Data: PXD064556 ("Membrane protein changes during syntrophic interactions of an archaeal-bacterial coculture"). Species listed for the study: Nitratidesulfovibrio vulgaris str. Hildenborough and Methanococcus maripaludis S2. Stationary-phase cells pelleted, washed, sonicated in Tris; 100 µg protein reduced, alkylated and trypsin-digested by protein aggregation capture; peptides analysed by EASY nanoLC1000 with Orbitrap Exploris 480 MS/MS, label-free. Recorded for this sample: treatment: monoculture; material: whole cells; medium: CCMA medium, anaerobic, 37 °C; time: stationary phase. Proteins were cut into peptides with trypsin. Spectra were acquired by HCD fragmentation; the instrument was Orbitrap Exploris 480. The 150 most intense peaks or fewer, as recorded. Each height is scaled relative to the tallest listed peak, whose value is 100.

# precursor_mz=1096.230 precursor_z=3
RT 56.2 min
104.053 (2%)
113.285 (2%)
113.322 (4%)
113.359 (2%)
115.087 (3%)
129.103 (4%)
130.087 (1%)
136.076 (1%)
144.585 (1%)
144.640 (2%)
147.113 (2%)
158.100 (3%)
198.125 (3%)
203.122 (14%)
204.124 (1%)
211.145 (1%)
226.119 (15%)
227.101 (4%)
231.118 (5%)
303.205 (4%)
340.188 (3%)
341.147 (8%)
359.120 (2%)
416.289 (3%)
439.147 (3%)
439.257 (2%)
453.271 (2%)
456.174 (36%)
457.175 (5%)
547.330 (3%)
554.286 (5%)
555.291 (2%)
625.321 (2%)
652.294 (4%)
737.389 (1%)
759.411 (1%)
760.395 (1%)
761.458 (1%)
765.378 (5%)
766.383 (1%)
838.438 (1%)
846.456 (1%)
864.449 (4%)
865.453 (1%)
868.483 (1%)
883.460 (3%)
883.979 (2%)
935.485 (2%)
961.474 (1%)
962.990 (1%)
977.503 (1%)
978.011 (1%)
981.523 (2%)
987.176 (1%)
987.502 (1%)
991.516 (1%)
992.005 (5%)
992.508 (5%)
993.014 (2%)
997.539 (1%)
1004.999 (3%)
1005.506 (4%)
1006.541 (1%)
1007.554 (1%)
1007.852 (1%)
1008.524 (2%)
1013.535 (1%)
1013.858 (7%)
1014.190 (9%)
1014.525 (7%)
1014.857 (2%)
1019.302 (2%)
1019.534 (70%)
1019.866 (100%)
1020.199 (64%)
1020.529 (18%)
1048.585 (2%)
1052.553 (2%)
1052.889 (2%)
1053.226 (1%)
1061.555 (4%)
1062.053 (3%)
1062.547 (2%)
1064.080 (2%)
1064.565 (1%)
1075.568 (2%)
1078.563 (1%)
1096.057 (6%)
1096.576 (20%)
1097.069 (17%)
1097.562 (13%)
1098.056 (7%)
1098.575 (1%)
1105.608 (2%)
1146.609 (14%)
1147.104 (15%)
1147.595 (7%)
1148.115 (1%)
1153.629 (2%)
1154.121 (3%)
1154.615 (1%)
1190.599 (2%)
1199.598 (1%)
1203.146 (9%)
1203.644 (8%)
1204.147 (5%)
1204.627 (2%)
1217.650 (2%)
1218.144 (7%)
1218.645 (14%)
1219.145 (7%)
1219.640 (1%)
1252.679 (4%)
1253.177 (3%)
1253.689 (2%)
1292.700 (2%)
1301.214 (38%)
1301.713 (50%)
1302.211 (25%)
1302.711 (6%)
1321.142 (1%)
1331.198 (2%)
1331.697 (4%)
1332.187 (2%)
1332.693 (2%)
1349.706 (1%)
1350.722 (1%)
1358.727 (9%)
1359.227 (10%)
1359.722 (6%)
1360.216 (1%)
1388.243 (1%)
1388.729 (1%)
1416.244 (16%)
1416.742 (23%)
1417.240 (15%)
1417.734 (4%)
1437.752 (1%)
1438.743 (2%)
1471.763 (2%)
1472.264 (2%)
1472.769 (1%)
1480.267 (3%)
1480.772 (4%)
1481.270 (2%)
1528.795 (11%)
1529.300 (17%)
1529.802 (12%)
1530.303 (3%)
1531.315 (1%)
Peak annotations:
147.113 → y1
303.205 → y3
416.289 → y4
547.330 → y5
761.458 → y7
1048.585 → y10
1105.608 → y11
1252.679 → y12
883.460 → y16++
1004.999 → y18++
1061.555 → y19++
1146.609 → y21++
1203.146 → y22++
1301.214 → y24++
1358.727 → y25++
1416.244 → y26++
1480.267 → y27++
987.176 → y27+++
1528.795 → y28++
1019.534 → y28+++
231.118 → b2
129.103 → y1-H2O
130.087 → y1-NH3
1052.553 → y19-H2O++
1292.700 → y24-NH3++
1349.706 → y25-H2O++
1471.763 → y27-NH3++
1190.599 → b22-NH3++
203.122 → a2
341.147 → internal PQD
359.120 → internal QDD
456.174 → internal PQDD
652.294 → internal PQDDPV
104.053 → imm. M
204.124 → a2 iso1
457.175 → internal PQDD iso1
987.502 → y27+++ iso1
1005.506 → y18++ iso1
1019.866 → y28+++ iso1
1020.199 → y28+++ iso2
1020.529 → y28+++ iso3
1062.053 → y19++ iso1
1062.547 → y19++ iso2
1147.104 → y21++ iso1
1203.644 → y22++ iso1
1204.147 → y22++ iso2
1253.689 → y12 iso1
1301.713 → y24++ iso1
1302.211 → y24++ iso2
1302.711 → y24++ iso3
1359.227 → y25++ iso1
1359.722 → y25++ iso2
1360.216 → y25++ iso3
1416.742 → y26++ iso1
1417.240 → y26++ iso2
1417.734 → y26++ iso3
1472.264 → y27-NH3++ iso1
1472.769 → y27-NH3++ iso2
1480.772 → y27++ iso1
1481.270 → y27++ iso2
1529.300 → y28++ iso1
1529.802 → y28++ iso2
1530.303 → y28++ iso3
Peptide call: MVPQDDPVIVALNEIRDEFGGTETIMLGVK - 0.99
Molecular formula: C144H236N36O47S2 | Protein match: SSD domain-containing protein (MMP1022, Q6LYG9) | Position in protein: 48-77 | Taxon: Methanococcus maripaludis | Neutral mass: 3285.668 Da | Order not fixed by the main ion series: M1-V2, P7-V8, V10-A11, N13-E14, I15-E18, G21-E23, T24-I25, G28-V29